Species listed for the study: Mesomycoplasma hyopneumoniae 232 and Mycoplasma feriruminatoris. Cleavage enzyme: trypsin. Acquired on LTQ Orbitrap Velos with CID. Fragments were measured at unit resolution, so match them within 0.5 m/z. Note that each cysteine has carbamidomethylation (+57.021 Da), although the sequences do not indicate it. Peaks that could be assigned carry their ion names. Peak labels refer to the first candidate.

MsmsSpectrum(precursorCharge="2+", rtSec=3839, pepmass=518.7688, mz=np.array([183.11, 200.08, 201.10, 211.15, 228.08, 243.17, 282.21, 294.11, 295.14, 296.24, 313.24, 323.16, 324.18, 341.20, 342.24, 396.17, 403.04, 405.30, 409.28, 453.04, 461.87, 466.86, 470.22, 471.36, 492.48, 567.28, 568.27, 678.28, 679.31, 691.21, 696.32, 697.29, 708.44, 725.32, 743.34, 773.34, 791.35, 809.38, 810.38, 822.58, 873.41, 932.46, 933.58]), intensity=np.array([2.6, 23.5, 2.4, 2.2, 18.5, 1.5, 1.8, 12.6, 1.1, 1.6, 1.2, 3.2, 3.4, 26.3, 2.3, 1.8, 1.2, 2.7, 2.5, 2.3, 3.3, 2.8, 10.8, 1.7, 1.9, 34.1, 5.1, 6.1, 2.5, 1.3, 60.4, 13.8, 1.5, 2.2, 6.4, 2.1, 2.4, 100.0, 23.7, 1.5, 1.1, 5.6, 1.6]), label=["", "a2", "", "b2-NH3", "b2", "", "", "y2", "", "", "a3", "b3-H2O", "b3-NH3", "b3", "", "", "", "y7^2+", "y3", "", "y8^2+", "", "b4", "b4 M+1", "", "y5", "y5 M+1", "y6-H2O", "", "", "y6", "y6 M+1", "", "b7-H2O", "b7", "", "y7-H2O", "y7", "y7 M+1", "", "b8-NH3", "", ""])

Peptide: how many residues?
Length: 9 residues.

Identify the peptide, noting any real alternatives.
NLLEGTDFK - confident, 99%

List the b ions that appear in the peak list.
b2, b3, b4 and b7.

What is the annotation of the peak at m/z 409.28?
That peak, m/z 409.28, is y3: the last 3 residues (DFK), charge 1+.